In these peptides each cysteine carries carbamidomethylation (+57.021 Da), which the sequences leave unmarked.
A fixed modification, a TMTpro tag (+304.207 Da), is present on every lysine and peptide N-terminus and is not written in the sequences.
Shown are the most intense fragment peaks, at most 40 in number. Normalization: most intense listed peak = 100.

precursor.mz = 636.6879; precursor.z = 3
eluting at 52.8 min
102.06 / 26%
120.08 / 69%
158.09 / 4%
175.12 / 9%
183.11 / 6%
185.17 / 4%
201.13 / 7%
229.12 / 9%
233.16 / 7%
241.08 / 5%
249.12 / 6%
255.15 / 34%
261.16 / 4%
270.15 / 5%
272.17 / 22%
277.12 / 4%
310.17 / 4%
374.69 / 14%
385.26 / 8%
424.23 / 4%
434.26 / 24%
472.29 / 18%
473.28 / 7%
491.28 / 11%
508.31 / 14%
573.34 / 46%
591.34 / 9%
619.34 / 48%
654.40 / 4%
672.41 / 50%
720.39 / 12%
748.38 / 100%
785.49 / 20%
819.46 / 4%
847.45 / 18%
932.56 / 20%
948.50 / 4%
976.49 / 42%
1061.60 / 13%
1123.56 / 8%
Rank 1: EGQEVEFLVTSLPR - confident
Formula: C79[13C]7H139N19[15N]2O27; Calculated monoisotopic mass: 1907.0325 Da; Intensity explained: 92%; Cleavages seen: 13 of 13; Protein's organism: Mus musculus; Residues the ladder does not order: none
Ions assigned:
* 748.38 = b(4)
* 120.08 = Imm-F
* 672.41 = y(6)
* 619.34 = b(3)
* 573.34 = y(5)
* 976.49 = b(6)
* 255.15 = y(2)-NH3
* 102.06 = Imm-E
* 434.26 = b(1)
* 272.17 = y(2)
* 785.49 = y(7)
* 932.56 = y(8)
* 847.45 = b(5)
* 472.29 = y(4)
* 1061.60 = y(9)
* 720.39 = a(4)
* 491.28 = b(2)
* 229.12 = int(EV)
* 175.12 = y(1)
* 591.34 = a(3)
* 385.26 = y(3)
* 1123.56 = b(7)
* 201.13 = int(VT)
* 233.16 = int(FL-CO)
* 183.11 = int(VT-H2O)
* 249.12 = int(EF-CO)
* 277.12 = int(EF)
* 819.46 = a(5)
* 261.16 = int(FL)
* 654.40 = y(6)-H2O
* 158.09 = y(1)-NH3
* 948.50 = a(6)

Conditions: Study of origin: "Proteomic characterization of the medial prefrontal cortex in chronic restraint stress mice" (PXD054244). Sampled organism(s): Mus musculus. Chronic restraint stress was used to model depression in mice, and proteins of the medial prefrontal cortex were compared between stressed and control mice by TMT-labelled quantitative proteomics. Differential proteins were analysed for functional enrichment, pointing to synaptic function, autophagy and Wnt2b/beta-catenin signalling. Sample conditions: material: medial prefrontal cortex. The protein sample was treated with trypsin for digestion. Note that the instrument was Orbitrap Fusion Lumos.